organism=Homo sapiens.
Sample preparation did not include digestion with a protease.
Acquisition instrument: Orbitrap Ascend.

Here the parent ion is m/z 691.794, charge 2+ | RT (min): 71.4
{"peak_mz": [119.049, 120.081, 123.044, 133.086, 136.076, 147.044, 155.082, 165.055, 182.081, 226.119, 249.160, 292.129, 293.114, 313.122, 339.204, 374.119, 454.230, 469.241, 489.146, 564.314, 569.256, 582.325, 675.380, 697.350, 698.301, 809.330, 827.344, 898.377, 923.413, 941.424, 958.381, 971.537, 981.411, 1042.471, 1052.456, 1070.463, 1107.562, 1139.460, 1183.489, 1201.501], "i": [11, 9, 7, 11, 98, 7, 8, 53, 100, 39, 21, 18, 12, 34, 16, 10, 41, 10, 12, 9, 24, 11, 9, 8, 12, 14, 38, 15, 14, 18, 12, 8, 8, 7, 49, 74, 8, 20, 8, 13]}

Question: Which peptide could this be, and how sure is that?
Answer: ATAPQLDDEEMY (prob. 0.99)

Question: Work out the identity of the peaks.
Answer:
ion	m/z
imm. Y	136.08
b2-18	155.08
y1	182.08
b3-18	226.12
y2	313.12
PQL internal	339.20
DEE internal	374.12
PQLD internal	454.23
b5	469.24
DDEE internal	489.15
b6-18	564.31
PQLDD internal	569.26
b6	582.33
b7	697.35
PQLDDE internal	698.30
b9-18	923.41
b9	941.42
a10	1042.47
b10-18	1052.46
b10	1070.46
y9	1139.46
b11-18	1183.49
b11	1201.50

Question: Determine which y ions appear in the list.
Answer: y1, y2 and y9.

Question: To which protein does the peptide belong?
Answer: Marginal zone B- and B1-cell-specific protein (MZB1, Q8WU39), residues 29 to 40.

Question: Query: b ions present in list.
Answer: b5, b6, b7, b9, b10 and b11.

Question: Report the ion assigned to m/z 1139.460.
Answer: At m/z 1139.460: y9, corresponding to the last 9 residues (PQLDDEEMY), charge 1+.